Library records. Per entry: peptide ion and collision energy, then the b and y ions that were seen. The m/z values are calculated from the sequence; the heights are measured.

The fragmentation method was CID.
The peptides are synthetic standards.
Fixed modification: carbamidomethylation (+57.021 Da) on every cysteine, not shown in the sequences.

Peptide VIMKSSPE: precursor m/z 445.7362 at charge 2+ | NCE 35
	213.160 / 29 (b2)
	245.113 / 6 (y2)
	344.200 / 2 (b3)
	372.210 / 2 (b7(2+))
	396.202 / 3 (y7(2+))
	547.272 / 6 (y5)
	646.359 / 5 (b6)
	678.313 / 100 (y6)
	791.397 / 3 (y7)

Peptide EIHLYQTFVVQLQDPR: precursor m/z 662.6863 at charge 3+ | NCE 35
	243.134 / 3 (b2)
	272.172 / 72 (y2)
	314.674 / 1 (y5(2+))
	378.704 / 4 (y6(2+))
	380.193 / 2 (b3)
	387.199 / 31 (y3)
	392.703 / 1 (b6(2+))
	428.238 / 14 (y7(2+))
	443.227 / 2 (b7(2+))
	477.772 / 5 (y8(2+))
	493.277 / 1 (b4)
	515.257 / 64 (y4)
	516.761 / 27 (b8(2+))
	551.306 / 5 (y9(2+))
	566.295 / 55 (b9(2+))
	601.830 / 5 (y10(2+))
	615.830 / 56 (b10(2+))
	628.341 / 47 (y5)
	656.340 / 4 (b5)
	665.859 / 1 (y11(2+))
	679.859 / 34 (b11(2+))
	736.401 / 88 (b12(2+))
	747.391 / 2 (y12(2+))
	756.400 / 42 (y6)
	784.399 / 6 (b6)
	800.430 / 90 (b13(2+))
	803.933 / 1 (y13(2+))
	855.468 / 27 (y7)
	857.944 / 100 (b14(2+))
	872.462 / 3 (y14(2+))
	885.446 / 4 (b7)
	906.470 / 4 (b15(2+))
	954.537 / 8 (y8)
	1032.515 / 10 (b8)
	1131.583 / 22 (b9)
	1230.652 / 8 (b10)
	1358.710 / 3 (b11)

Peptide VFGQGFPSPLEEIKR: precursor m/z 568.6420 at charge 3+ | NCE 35
	247.144 / 9 (b2)
	304.166 / 2 (b3)
	432.224 / 3 (b4)
	442.764 / 1 (y7(2+))
	486.280 / 2 (y8(2+))
	534.806 / 18 (y9(2+))
	608.340 / 6 (y10(2+))
	636.851 / 22 (y11(2+))
	700.880 / 3 (y12(2+))
	729.391 / 100 (y13(2+))
	802.925 / 9 (y14(2+))
	1068.605 / 2 (y9)

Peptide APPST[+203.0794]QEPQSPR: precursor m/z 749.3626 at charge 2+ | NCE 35
	266.150 / 2 (b3)
	272.172 / 14 (y2)
	353.182 / 5 (b4)
	359.204 / 16 (y3)
	487.262 / 2 (y4)
	584.315 / 100 (y5)
	616.791 / 3 (y9(2+))
	657.309 / 3 (b5)
	665.318 / 54 (y10(2+))
	713.358 / 63 (y6)
	841.416 / 25 (y7)
	914.410 / 10 (b7)
	1011.463 / 1 (b8)
	1139.521 / 3 (b9)
	1145.543 / 5 (y8)
	1226.554 / 1 (b10)
	1232.575 / 3 (y9)
	1329.628 / 48 (y10)

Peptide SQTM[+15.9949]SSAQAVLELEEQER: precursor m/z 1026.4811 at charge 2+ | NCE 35
	304.162 / 2 (y2)
	432.220 / 8 (y3)
	464.181 / 3 (b4)
	551.213 / 2 (b5)
	561.263 / 22 (y4)
	638.245 / 3 (b6)
	672.344 / 4 (y11(2+))
	690.305 / 44 (y5)
	709.282 / 3 (b7)
	803.389 / 56 (y6)
	837.341 / 7 (b8)
	868.412 / 3 (y15(2+))
	908.378 / 13 (b9)
	918.936 / 22 (y16(2+))
	932.432 / 61 (y7)
	982.965 / 4 (y17(2+))
	1007.446 / 31 (b10)
	1045.516 / 100 (y8)
	1120.530 / 16 (b11)
	1144.584 / 45 (y9)
	1215.622 / 45 (y10)
	1249.573 / 16 (b12)
	1343.680 / 28 (y11)
	1362.657 / 15 (b13)
	1414.717 / 17 (y12)
	1491.700 / 9 (b14)
	1501.749 / 10 (y13)
	1588.781 / 12 (y14)
	1620.742 / 4 (b15)
	1735.817 / 3 (y15)
	1748.801 / 3 (b16)
	1836.864 / 1 (y16)
	1877.843 / 5 (b17)

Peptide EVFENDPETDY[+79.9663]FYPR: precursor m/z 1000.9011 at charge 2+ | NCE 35
	376.187 / 1 (b3)
	435.235 / 10 (y3)
	505.229 / 3 (b4)
	582.303 / 8 (y4)
	619.272 / 2 (b5)
	634.255 / 5 (y9(2+))
	734.299 / 18 (b6)
	748.790 / 5 (y11(2+))
	813.311 / 7 (y12(2+))
	825.333 / 10 (y5)
	831.352 / 2 (b7)
	886.846 / 46 (y13(2+))
	936.380 / 9 (y14(2+))
	940.360 / 15 (y6)
	960.395 / 8 (b8)
	1041.408 / 16 (y7)
	1061.442 / 4 (b9)
	1170.450 / 2 (y8)
	1176.469 / 3 (b10)
	1267.503 / 100 (y9)
	1382.530 / 22 (y10)
	1419.499 / 4 (b11)
	1496.573 / 14 (y11)
	1566.567 / 5 (b12)
	1625.616 / 3 (y12)
	1729.630 / 13 (b13)

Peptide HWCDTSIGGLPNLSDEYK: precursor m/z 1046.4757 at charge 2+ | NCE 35
	310.176 / 3 (y2)
	324.146 / 10 (b2)
	439.219 / 4 (y3)
	484.176 / 3 (b3)
	554.246 / 5 (y4)
	564.251 / 1 (b10(2+))
	599.203 / 16 (b4)
	641.278 / 11 (y5)
	669.798 / 2 (b12(2+))
	700.251 / 7 (b5)
	726.340 / 4 (b13(2+))
	747.378 / 3 (y14(2+))
	754.362 / 10 (y6)
	787.283 / 5 (b6)
	804.891 / 4 (y15(2+))
	827.370 / 3 (b15(2+))
	868.405 / 4 (y7)
	891.891 / 6 (b16(2+))
	900.367 / 26 (b7)
	957.388 / 15 (b8)
	965.457 / 100 (y8)
	973.423 / 9 (b17(2+))
	977.946 / 8 (y17(2+))
	1014.410 / 84 (b9)
	1078.542 / 9 (y9)
	1127.494 / 69 (b10)
	1135.563 / 16 (y10)
	1192.584 / 62 (y11)
	1224.547 / 3 (b11)
	1305.668 / 11 (y12)
	1338.590 / 4 (b12)
	1392.701 / 14 (y13)
	1451.674 / 11 (b13)
	1493.748 / 28 (y14)
	1538.706 / 3 (b14)
	1608.775 / 13 (y15)
	1653.733 / 8 (b15)
	1768.806 / 14 (y16)
	1782.775 / 7 (b16)
	1945.839 / 2 (b17)
	1954.885 / 3 (y17)